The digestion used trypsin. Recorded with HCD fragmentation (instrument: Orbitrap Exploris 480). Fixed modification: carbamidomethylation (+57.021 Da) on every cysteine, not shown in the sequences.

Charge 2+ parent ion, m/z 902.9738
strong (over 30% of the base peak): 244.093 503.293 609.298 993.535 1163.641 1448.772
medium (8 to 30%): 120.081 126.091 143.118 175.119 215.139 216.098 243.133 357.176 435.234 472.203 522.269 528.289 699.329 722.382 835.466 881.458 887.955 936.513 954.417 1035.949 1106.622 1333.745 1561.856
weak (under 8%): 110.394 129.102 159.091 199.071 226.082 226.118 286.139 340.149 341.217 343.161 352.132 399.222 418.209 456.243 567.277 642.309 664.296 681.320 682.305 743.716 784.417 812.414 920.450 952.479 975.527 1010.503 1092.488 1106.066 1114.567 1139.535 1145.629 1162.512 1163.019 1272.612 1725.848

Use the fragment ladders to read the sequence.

Precursor m/z 902.9738, charge 2+, neutral mass 1803.933 Da.

y ions in order from the C-terminus, measured from water plus a proton (19.018):
y1 175.119: +156.101 = R
y3 435.234: +260.115 = a gap that fits L/I + M(+15.99), or P + Y (order open)
y4 522.269: +87.035 = S
y5 609.298: +87.029 = S
y6 722.382: +113.084 = L/I
y7 835.466: +113.084 = L/I
y8 936.513: +101.047 = T
y9 993.535: +57.022 = G
y10 1106.622: +113.087 = L/I
y11 1163.641: +57.019 = G
y ion 1333.745: +170.104 = a gap that fits A + V, or G + L/I (order open)
y ion 1448.772: +115.027 = D
y ion 1561.856: +113.084 = L/I
Gap between the last y ion and the whole peptide (MH+): 243.08 = a gap that fits D + Q, or E + N, or G + W (order open)

b series, N-terminal residue first, counted from a proton (1.007):
b2 244.093: +243.086 = a gap that fits D + Q, or E + N, or G + W (order open)
b3 357.176: +113.083 = L/I
b4 472.203: +115.027 = D
b ion 642.309: +170.106 = a gap that fits A + V, or G + L/I (order open)
b ion 699.329: +57.020 = G
b ion 812.414: +113.085 = L/I

From these steps alone: [243.086 Da]LD[170.106 Da]GLGTLLSS[260.115 Da]R. Read L as L or I.

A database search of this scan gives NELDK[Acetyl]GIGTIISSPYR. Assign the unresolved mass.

NE weighs 243.086, for the gap of 243.086.
K[Acetyl] weighs 170.106, for the gap of 170.106.
PY weighs 260.116, for the gap of 260.115.
The peptide's calculated mass is 1803.937 Da.

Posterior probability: 90%
Marked peaks:
- 175.119: y1
- 435.234: y3
- 522.269: y4
- 609.298: y5
- 722.382: y6
- 835.466: y7
- 936.513: y8
- 993.535: y9
- 1106.622: y10
- 1163.641: y11
- 1333.745: y12
- 1448.772: y13
- 1561.856: y14
- 244.093: b2
- 357.176: b3
- 472.203: b4
- 642.309: b5
- 699.329: b6
- 812.414: b7
- 418.209: y3-NH3
- 975.527: y9-H2O
- 1145.629: y11-H2O
- 226.082: b2-H2O
- 340.149: b3-NH3
- 681.320: b6-H2O
- 682.305: b6-NH3
- 952.479: b9-H2O
- 216.098: a2
- 784.417: a7
- 215.139: int TI
- 243.133: int EL
- 286.139: int DK[Acetyl]
- 341.217: int K[Acetyl]GI
- 343.161: int DK[Acetyl]G
- 399.222: int LDK[Acetyl]
- 456.243: int LDK[Acetyl]G
- 126.091: imm. K(ac)-NH3
- 143.118: imm. K(ac)